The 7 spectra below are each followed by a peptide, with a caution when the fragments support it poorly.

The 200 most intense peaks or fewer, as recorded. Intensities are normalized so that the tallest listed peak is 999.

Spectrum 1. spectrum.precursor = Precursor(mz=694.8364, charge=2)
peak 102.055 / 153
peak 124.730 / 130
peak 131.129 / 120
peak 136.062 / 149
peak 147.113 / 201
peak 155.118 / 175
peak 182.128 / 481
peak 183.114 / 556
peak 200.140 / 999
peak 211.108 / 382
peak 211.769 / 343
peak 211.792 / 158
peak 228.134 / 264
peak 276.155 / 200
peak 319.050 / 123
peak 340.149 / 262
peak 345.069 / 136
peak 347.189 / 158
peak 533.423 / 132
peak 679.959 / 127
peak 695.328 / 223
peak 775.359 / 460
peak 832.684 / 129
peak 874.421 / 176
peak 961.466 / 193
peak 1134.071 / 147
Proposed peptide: unassigned

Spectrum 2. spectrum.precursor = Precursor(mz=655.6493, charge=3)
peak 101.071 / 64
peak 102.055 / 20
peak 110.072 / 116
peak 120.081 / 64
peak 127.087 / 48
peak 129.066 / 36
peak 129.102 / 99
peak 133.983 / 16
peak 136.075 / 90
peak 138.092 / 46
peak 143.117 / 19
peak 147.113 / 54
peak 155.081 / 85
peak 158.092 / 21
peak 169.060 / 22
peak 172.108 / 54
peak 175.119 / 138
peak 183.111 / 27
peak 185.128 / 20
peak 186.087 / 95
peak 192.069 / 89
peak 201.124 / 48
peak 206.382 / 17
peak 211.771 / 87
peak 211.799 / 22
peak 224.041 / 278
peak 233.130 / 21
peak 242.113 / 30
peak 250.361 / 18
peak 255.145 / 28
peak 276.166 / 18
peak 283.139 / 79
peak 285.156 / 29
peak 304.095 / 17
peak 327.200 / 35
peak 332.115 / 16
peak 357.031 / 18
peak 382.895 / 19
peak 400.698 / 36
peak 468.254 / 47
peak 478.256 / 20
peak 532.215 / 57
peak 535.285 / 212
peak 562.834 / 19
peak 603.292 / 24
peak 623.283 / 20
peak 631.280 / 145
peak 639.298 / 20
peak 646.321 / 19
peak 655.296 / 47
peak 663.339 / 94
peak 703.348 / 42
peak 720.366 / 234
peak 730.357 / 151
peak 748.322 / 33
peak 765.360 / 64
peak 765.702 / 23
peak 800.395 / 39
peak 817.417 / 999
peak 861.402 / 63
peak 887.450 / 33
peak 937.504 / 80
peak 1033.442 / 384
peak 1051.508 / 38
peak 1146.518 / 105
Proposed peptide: SSGYHVVMGDLPGQGTTTR via the M+2 peak - 0.99
Molecular formula: C82H131N25O29S | Theoretical neutral mass: 1961.9265 Da | Protein: Phospholipase YtpA (ytpA, O34705) | Organism: Bacillus subtilis
Explained peaks:
mz,ion
175.119,y_1
276.166,y_2
478.256,y_4
535.285,y_5
663.339,y_6
720.366,y_7
817.417,y_8
532.215,b_5
631.280,b_6
730.357,b_7
861.402,b_8
1033.442,b_10
1146.518,b_11
158.092,y_1-NH3
646.321,y_6-NH3
703.348,y_7-NH3
800.395,y_8-NH3
400.698,y_8-NH3²⁺
603.292,a_6
127.087,internal PG-CO
155.081,internal PG
186.087,internal GQ
283.139,internal PGQ
304.095,internal MGD
101.071,imm. Q
110.072,imm. H
136.075,imm. Y

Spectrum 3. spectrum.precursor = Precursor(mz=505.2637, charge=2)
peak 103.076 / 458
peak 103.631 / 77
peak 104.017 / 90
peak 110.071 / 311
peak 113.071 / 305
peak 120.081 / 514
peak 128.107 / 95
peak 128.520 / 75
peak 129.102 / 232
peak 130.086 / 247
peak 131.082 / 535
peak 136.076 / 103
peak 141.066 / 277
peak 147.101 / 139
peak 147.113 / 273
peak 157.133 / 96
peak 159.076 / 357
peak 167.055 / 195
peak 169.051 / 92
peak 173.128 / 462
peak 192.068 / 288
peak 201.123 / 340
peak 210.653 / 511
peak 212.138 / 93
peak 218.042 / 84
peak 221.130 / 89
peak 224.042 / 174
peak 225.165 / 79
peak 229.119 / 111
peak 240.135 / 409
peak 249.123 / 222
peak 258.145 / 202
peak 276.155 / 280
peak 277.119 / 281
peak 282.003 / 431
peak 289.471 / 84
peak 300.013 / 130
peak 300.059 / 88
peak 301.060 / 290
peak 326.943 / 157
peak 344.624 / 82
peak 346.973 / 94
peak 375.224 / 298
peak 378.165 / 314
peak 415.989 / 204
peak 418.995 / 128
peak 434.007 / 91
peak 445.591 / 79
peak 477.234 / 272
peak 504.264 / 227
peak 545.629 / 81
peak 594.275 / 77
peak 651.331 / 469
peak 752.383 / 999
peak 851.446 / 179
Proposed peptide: GTVTFEVEK - 0.99
Molecular formula: C45H72N10O16 | Theoretical neutral mass: 1008.5128 Da | Error: +0.1 ppm | Protein: Large ribosomal subunit protein uL1 (rplA, Q06797) | Organism: Bacillus subtilis | Peptide ends: one end was not made by the enzyme
Explained peaks:
mz,ion
147.113,y_1
276.155,y_2
375.224,y_3
651.331,y_5
752.383,y_6
851.446,y_7
159.076,b_2
258.145,b_3
129.102,y_1-H2O
130.086,y_1-NH3
141.066,b_2-H2O
240.135,b_3-H2O
131.082,a_2
378.165,internal TFE
477.234,internal VTFE
120.081,imm. F

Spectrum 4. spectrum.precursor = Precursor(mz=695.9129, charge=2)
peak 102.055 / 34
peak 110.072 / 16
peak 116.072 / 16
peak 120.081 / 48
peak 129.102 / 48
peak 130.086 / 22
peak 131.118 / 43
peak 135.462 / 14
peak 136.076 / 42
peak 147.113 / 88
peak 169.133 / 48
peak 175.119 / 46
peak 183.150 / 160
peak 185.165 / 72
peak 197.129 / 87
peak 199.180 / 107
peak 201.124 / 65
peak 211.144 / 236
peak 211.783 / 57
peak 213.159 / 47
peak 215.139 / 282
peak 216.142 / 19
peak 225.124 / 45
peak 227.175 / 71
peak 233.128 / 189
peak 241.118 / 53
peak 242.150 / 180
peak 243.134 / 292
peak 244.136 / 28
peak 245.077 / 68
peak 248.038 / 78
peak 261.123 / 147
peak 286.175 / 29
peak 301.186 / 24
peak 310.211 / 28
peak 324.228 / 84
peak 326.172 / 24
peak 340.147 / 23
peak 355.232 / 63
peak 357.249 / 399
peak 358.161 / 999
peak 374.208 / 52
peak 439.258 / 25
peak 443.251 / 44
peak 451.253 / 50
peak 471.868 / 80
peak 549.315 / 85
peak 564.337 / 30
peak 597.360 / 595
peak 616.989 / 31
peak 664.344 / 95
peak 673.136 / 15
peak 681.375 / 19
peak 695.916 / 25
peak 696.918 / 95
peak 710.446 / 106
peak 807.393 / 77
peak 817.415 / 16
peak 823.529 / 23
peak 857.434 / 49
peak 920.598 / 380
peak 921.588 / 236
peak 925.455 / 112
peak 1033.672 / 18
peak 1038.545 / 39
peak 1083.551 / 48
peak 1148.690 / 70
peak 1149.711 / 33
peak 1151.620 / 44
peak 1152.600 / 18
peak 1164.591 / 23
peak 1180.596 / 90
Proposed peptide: LEDLPIIPE[Methyl]PLK - 0.90
Molecular formula: C66H111N13O19 | Theoretical neutral mass: 1389.8119 Da | Error: -0.5 ppm | Protein: DNA topoisomerase 3 (topB, P96583) | Organism: Bacillus subtilis
Explained peaks:
mz,ion
147.113,y_1
357.249,y_3
597.360,y_5
710.446,y_6
823.529,y_7
1033.672,y_9
1148.690,y_10
243.134,b_2
358.161,b_3
681.375,b_6
129.102,y_1-H2O
130.086,y_1-NH3
225.124,b_2-H2O
340.147,b_3-H2O
215.139,a_2
695.916,prec²⁺
183.150,internal LP-CO
199.180,internal II-CO
211.144,internal LP
227.175,internal II
241.118,internal PE[Methyl]
245.077,internal ED
324.228,internal LPI
326.172,internal DLP
439.258,internal DLPI
451.253,internal IPE[Methyl]P
564.337,internal PIIPE[Methyl]
102.055,imm. E
216.142,a_2 isotope
244.136,b_2 isotope

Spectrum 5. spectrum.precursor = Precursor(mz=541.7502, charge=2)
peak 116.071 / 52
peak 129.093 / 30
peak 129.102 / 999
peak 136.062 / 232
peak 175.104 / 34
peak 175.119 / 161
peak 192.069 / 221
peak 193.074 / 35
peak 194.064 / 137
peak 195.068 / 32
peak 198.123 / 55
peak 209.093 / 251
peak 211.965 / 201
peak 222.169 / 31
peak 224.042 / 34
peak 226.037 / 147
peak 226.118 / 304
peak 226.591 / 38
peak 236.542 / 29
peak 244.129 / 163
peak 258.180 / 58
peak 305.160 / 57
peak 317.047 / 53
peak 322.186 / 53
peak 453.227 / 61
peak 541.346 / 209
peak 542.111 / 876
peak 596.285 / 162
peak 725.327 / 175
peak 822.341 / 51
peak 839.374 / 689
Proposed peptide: DKNEE[Methyl]MFR - 0.85
Molecular formula: C45H71N13O16S | Theoretical neutral mass: 1081.4862 Da | Error: -0.4 ppm | Protein: Leucine dehydrogenase (yqiT, P54531) | Organism: Bacillus subtilis
Explained peaks:
mz,ion
175.119,y_1
322.186,y_2
453.227,y_3
596.285,y_4
725.327,y_5
839.374,y_6
244.129,b_2
305.160,y_2-NH3
822.341,y_6-NH3
226.118,b_2-H2O

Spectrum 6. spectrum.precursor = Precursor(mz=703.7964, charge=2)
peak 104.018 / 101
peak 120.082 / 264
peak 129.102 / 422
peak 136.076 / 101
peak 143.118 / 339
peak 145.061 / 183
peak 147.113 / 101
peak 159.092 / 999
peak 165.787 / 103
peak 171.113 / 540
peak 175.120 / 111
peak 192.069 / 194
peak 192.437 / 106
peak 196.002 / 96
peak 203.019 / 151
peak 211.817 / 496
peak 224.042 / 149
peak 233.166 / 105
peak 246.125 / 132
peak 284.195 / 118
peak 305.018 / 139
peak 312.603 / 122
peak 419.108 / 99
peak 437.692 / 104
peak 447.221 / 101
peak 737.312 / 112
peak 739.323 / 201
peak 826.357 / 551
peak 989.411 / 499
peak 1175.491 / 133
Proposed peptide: SGSWYSYEE[Methyl]ER - 0.40; SGSWYSYEEE[Methyl]R - 0.40
Protein: Protein RecA (recA, P16971) | Organism: Bacillus subtilis
Explained peaks, assuming the first:
mz,ion
175.120,y_1
447.221,y_3
739.323,y_5
826.357,y_6
989.411,y_7
1175.491,y_8
145.061,b_2
136.076,imm. Y
159.092,imm. W

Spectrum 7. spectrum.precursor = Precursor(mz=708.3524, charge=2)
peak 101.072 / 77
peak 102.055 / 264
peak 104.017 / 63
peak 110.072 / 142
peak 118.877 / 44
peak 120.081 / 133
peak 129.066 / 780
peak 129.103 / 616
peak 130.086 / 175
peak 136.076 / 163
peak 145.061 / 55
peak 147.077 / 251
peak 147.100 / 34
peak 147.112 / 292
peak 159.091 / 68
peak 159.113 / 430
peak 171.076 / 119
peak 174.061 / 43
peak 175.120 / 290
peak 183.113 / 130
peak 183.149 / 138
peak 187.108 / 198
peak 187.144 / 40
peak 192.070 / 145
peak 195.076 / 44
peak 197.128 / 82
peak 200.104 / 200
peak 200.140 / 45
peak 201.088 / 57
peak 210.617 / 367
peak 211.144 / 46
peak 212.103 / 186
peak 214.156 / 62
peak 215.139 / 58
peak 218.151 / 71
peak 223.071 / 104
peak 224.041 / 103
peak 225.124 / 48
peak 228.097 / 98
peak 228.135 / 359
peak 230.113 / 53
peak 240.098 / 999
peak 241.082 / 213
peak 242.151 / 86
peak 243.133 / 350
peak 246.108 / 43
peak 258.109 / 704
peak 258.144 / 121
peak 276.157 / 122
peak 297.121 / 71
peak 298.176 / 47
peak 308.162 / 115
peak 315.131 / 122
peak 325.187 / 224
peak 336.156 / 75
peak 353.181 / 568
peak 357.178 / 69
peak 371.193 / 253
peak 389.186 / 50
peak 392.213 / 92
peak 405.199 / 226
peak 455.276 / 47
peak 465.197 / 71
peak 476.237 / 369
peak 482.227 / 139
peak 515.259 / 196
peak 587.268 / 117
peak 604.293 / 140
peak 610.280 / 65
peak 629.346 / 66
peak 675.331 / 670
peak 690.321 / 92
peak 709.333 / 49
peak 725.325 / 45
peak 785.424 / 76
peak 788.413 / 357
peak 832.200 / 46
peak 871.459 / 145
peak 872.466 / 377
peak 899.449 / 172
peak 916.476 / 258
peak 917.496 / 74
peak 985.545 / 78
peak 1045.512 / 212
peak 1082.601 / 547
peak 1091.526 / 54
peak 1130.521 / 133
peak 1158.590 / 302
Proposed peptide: none found

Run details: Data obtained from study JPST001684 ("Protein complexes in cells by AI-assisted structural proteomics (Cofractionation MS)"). Species of origin: Bacillus subtilis subsp. subtilis str. 168. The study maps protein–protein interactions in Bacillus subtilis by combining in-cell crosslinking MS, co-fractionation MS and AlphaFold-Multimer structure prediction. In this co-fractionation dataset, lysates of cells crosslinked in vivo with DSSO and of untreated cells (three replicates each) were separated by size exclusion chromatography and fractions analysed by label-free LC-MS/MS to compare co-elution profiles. Peptides were produced with trypsin as the protease. Acquisition was done on Q Exactive.